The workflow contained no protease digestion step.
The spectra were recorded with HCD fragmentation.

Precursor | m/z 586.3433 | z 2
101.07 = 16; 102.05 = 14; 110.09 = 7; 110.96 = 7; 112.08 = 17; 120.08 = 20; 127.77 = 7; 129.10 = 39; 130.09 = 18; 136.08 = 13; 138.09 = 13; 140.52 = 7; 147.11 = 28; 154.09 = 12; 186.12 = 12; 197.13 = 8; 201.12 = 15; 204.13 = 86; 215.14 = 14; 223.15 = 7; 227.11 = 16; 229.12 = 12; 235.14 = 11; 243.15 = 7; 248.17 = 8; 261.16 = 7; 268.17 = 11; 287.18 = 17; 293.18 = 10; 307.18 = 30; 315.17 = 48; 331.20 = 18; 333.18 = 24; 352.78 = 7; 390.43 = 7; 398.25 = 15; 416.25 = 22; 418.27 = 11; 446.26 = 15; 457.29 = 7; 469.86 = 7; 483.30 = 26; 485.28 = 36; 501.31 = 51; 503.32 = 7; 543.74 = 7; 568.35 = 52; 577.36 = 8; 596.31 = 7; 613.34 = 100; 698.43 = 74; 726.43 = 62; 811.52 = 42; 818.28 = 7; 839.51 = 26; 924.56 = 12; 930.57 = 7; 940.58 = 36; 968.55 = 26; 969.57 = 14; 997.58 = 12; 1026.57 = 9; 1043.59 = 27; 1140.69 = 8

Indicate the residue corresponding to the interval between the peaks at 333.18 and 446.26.
Here the gap is 113.08, a match for leucine or isoleucine (L/I) with its residue mass of 113.08.

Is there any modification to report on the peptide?
No reportable modification.

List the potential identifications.
SRIQQIIEGK, 0.99

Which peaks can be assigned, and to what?
b5 613.34, y2 204.13, a6 698.43, b6 726.43, y3-H2O 315.17, a7 811.52, y1-H2O 129.10, b4 485.28, b5++ 307.18, y1 147.11, b7 839.51, b8 968.55, y3 333.18, y1-NH3 130.09, b2-NH3 227.11, immonium Q 101.07, y4 446.26, immonium E 102.05, y2-H2O 186.12, b5-NH3 596.31, a4 457.29